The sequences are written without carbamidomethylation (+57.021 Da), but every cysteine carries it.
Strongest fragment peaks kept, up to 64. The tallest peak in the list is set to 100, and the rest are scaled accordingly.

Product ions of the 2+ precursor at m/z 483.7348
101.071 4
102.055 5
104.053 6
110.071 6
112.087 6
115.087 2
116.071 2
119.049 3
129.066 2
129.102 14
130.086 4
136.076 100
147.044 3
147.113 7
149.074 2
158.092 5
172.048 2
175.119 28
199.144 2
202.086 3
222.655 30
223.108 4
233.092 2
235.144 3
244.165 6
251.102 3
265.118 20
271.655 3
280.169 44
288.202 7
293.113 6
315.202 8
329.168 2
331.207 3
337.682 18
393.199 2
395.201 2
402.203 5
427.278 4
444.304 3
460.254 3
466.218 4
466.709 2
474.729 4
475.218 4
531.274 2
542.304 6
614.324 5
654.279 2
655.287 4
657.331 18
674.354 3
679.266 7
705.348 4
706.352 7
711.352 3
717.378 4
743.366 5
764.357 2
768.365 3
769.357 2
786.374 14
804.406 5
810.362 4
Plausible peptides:
1. YEDDRLR: 99%
PTMs: none
Elemental formula: C40H63N13O15
Calculated mass: 965.4567 Da
Intensity explained: 63%
Backbone bonds with an ion: 6 of 6
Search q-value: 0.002
Taxon: Homo sapiens
Fragment matches:
immonium Y 136.076
y4++ 280.169
y1 175.119
a2 265.118
y5-NH3 657.331
y5++ 337.682
y6-NH3 786.374
y2 288.202
b5 679.266
immonium R-NH3 112.087
b2 293.113
y4-NH3 542.304
immonium E 102.055
y1-NH3 158.092
y6++ 402.203
prec-NH3++ 475.218
y3-NH3 427.278
prec-H2O++ 474.729
y5 674.354
y3 444.304
y4-NH3++ 271.655
y6-H2O++ 393.199
y5-NH3++ 329.168

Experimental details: Origin (species): Homo sapiens. Recorded for this sample: strain: VCaP; material: prostate cancer cell line. Cleavage enzyme: trypsin. Measured on Q Exactive Plus (HCD).